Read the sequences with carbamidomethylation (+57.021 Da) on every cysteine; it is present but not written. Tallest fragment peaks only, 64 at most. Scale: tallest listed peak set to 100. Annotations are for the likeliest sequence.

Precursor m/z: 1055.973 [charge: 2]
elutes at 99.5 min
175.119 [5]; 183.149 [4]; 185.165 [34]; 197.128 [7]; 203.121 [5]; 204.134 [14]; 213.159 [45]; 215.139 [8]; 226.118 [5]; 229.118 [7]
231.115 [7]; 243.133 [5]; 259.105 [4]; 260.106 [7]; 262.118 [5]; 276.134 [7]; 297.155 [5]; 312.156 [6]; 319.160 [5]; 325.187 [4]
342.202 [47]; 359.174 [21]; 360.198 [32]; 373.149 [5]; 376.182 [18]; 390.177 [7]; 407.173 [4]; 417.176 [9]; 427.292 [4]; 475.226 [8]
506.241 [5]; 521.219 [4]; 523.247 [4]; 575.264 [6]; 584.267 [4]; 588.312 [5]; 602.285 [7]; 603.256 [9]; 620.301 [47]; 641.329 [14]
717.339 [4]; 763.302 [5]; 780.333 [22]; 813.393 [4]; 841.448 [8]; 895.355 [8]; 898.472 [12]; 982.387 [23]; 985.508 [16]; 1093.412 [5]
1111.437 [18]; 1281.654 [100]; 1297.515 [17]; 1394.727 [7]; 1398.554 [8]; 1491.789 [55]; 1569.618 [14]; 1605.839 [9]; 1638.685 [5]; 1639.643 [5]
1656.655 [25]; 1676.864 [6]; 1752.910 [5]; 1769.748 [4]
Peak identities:
- a_2, 185.165
- y_2, 204.134
- b_2, 213.159
- int EI-CO, 215.139
- int VE, 229.118
- int EI, 243.133
- int SGN, 259.105
- y_3, 319.160
- b_3, 342.202
- y_4, 376.182
- int TWE, 417.176
- y_5, 523.247
- y_6-H2O, 602.285
- y_6, 620.301
- y_7-NH3, 763.302
- y_7, 780.333
- y_8, 895.355
- y_9, 982.387
- y_10-H2O, 1093.412
- y_10, 1111.437
- y_11, 1297.515
- y_12, 1398.554
- y_14, 1569.618
- y_15-NH3, 1639.643
- y_15, 1656.655
- y_16, 1769.748
Suggested sequence: LVEISGNTWESDCPFGDGK
Conf.: confident, 99%
PTMs: only the fixed ones; Calculated mass: 2109.9313 Da; Explained intensity: 49%; Backbone bonds with an ion: 15 of 18; Protein match: Phosphoribosylformylglycinamidine cyclo-ligase (purM, Q5LRF9); Protein positions: 201-219; Order taken from the database: L1-V2, G6-N7, G18-K19

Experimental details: Species in the dataset: Alteromonas macleodii and Ruegeria pomeroyi DSS-3. Sample details: strain: DSS-3; material: cells; medium: glucose + acetate. Protease for the digest: trypsin. For these measurements the instrument was Orbitrap Fusion.